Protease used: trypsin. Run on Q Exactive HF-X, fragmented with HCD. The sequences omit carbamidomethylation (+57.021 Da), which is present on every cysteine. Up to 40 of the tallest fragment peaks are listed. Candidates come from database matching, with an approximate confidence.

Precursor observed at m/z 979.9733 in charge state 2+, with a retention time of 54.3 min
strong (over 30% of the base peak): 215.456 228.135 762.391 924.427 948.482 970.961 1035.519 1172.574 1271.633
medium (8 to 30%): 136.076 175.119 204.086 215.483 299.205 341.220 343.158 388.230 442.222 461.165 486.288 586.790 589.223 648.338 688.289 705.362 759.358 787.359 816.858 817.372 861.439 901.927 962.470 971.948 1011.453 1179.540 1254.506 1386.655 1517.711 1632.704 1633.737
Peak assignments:
| m/z | ion |
|---|---|
| 136.076 | immonium Y |
| 175.119 | y1 |
| 228.135 | b3 |
| 343.158 | GAVD internal |
| 388.230 | y3 |
| 442.222 | b5 |
| 461.165 | VDMD internal |
| 586.790 | y11^2 |
| 648.338 | y5 |
| 688.289 | b7 |
| 705.362 | y6 |
| 759.358 | y14^2 |
| 762.391 | y7 |
| 787.359 | b8 |
| 816.858 | y15^2 |
| 861.439 | y8 |
| 901.927 | y17^2 |
| 924.427 | b9 |
| 948.482 | y9 |
| 970.961 | prec-H2O^2 |
| 1011.453 | b10 |
| 1035.519 | y10 |
| 1172.574 | y11 |
| 1179.540 | b12-H2O |
| 1271.633 | y12 |
| 1386.655 | y13 |
| 1517.711 | y14 |
| 1632.704 | y15 |
Peptide candidates:
1. VGAVDMDVHSSVGGPYNVR (99%)
Backbone bonds with an ion: 15 of 18 | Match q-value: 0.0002 | Stretches of unproven order: V1-G2, P15-Y16, N17-V18